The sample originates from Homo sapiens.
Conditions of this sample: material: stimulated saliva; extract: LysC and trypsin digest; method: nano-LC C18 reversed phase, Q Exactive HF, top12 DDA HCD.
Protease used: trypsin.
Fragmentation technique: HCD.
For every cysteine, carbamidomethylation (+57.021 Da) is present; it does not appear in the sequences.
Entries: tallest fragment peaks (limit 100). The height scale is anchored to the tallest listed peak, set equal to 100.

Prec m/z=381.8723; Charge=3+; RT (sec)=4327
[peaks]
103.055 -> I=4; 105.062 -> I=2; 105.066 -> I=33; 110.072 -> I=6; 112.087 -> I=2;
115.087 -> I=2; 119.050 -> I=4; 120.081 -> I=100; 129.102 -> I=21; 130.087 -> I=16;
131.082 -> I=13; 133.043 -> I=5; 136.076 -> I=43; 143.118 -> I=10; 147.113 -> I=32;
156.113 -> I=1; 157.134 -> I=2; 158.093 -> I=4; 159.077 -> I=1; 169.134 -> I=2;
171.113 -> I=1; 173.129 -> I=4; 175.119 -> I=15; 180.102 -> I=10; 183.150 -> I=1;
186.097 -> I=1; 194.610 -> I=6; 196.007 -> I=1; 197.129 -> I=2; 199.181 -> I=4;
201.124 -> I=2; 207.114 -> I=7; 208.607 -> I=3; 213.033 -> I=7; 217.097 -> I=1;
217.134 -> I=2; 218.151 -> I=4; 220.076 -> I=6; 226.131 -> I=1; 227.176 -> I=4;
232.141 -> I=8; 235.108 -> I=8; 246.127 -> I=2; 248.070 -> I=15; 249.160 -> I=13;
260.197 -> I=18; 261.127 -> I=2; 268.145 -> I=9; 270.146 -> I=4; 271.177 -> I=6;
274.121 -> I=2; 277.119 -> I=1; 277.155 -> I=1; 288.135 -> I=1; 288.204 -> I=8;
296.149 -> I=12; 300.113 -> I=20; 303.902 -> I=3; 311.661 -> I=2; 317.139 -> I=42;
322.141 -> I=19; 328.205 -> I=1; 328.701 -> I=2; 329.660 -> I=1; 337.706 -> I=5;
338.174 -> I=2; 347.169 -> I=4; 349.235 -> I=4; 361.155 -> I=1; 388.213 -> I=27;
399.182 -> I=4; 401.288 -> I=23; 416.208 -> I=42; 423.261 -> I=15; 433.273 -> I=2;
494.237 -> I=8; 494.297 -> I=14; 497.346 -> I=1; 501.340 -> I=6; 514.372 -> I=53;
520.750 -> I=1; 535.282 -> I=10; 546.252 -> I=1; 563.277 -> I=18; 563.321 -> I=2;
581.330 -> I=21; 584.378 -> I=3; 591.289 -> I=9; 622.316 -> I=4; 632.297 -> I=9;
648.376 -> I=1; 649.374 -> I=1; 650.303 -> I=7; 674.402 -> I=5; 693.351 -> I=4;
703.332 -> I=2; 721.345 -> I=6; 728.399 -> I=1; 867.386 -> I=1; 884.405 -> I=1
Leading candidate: CRVFSAYIK - 0.99
Mass error: +3.9 ppm
Species: Homo sapiens
Neutral mass: 1142.595 Da
Assignments: 120.081 imm F, 136.076 imm Y, 317.139 b2, 416.208 b3, 147.113 y1, 388.213 a3, 581.330 y5, 129.102 y1-H2O, 300.113 b2-NH3, 322.141 internal SAY, 260.197 y2, 563.277 b4, 130.087 y1-NH3, 423.261 y3, 494.297 y4, 249.160 internal YI-CO, 131.082 internal SA-CO, 535.282 a4, 632.297 b5-H2O, 235.108 internal FS, 650.303 b5, 207.114 internal FS-CO, 721.345 b6, 133.043 a1, 622.316 a5, 693.351 a6, 399.182 b3-NH3, 208.607 b3^2, 563.321 y5-H2O, 112.087 imm R-NH3, 703.332 b6-H2O, 728.399 y6, 546.252 b4-NH3, 884.405 b7, 217.097 internal FS-H2O, 867.386 b7-NH3, 159.077 internal SA, 277.155 internal YI